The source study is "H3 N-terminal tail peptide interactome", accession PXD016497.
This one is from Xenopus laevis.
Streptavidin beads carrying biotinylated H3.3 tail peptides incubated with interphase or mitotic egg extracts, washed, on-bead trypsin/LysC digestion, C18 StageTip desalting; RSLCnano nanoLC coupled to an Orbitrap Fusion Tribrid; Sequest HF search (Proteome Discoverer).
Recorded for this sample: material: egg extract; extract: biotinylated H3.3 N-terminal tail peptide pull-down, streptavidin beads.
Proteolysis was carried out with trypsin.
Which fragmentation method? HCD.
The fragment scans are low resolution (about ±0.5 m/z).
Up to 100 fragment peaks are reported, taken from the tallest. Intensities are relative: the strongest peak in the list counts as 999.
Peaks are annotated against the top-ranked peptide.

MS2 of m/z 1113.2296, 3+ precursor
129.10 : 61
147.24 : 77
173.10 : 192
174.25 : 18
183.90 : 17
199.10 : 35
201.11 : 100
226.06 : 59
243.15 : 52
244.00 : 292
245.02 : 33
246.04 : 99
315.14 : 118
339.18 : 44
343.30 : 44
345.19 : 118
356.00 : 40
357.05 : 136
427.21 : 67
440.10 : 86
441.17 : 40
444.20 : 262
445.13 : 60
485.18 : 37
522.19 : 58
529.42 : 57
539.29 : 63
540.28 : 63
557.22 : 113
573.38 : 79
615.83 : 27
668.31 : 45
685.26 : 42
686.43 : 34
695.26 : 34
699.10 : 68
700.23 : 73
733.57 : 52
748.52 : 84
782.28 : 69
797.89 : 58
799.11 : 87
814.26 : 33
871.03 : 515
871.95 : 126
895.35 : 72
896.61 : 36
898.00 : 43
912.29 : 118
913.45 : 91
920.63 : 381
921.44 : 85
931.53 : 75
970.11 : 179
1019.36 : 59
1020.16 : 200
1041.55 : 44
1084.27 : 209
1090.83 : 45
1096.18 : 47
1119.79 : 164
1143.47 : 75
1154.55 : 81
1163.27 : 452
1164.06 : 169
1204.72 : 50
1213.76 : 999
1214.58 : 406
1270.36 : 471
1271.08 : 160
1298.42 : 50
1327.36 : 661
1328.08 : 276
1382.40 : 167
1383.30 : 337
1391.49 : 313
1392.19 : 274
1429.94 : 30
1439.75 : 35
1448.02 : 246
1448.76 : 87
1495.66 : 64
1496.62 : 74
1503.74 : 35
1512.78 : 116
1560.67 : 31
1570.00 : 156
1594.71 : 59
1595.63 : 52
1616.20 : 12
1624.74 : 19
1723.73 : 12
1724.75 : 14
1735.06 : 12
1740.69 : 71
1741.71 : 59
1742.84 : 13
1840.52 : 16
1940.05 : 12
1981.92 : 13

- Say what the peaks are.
  y1 147.24 | y2 246.04 | y3 345.19 | y5 573.38 | y8 931.53 | y10 1143.47 | y15 1740.69 | y15^2+ 871.03 | y16^2+ 920.63 | y17^2+ 970.11 | y19^2+ 1084.27 | y20^2+ 1119.79 | y21^2+ 1163.27 | y22^2+ 1213.76 | y23^2+ 1270.36 | y24^2+ 1327.36 | y25^2+ 1391.49 | b2 201.11 | b3 315.14 | b5 557.22 | b6 685.26 | b25^2+ 1383.30 | y1-H2O 129.10 | b5-H2O 539.29 | b6-NH3 668.31 | b7-NH3 782.28 | a2 or y3^2+ 173.10 | b4 or y4 444.20 | b7 or b15^2+ 799.11 | b8 or y16-NH3^2+ 912.29 | y26^2+ or b26^2+ 1448.02 | y15 isotope 1741.71

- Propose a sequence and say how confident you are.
  1. TVNELQNLTSAEVVVPRDQTPDENDEVVVK (0.99)